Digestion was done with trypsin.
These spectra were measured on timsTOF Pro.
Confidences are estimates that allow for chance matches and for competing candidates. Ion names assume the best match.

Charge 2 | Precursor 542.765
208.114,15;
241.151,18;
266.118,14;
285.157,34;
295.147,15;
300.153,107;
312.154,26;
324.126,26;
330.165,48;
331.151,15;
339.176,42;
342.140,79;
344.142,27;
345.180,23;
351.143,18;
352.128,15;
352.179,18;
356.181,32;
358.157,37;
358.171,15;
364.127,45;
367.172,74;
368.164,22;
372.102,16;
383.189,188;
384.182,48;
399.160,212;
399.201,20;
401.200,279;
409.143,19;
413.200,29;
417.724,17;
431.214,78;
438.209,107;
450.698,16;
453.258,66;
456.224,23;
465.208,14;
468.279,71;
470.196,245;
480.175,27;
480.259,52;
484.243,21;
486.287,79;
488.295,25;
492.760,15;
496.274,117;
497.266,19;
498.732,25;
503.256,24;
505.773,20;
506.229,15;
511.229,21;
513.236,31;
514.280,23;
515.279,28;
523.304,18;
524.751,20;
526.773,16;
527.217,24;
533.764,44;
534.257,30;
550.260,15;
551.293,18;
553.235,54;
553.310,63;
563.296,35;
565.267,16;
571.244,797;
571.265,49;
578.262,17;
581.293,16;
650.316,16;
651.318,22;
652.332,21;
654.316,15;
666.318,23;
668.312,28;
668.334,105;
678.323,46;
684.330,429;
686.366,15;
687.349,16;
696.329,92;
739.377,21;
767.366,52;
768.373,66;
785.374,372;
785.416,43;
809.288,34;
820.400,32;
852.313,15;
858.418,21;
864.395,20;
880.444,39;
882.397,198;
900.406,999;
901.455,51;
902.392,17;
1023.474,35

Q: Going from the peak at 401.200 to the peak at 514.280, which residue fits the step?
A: Delta = 113.080; match: leucine or isoleucine (L/I) (residue mass 113.084).

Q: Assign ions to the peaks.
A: [(342.14, "y3 +HAD"), (399.16, "y4 +G"), (470.20, "y5 +A"), (571.24, "y6 +T"), (684.33, "y7 +I"), (785.37, "y8 +T"), (900.41, "y9 +D"), (450.70, "y9++"), (300.15, "b3 +AID"), (401.20, "b4 +T"), (514.28, "b5 +I"), (686.37, "b7 +TA"), (880.44, "b9 +GH"), (324.13, "y3-H2O"), (553.24, "y6-H2O"), (666.32, "y7-H2O"), (767.37, "y8-H2O"), (384.18, "y8-H2O++"), (882.40, "y9-H2O"), (383.19, "b4-H2O"), (496.27, "b5-H2O"), (486.29, "a5"), (533.76, "parent-H2O++"), (534.26, "parent-NH3++"), (312.15, "internal IDT-H2O"), (330.17, "internal IDT"), (367.17, "internal TAGH"), (431.21, "internal DTIT")]

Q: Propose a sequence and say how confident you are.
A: AIDTITAGHAD
Estimated confidence: high, 99%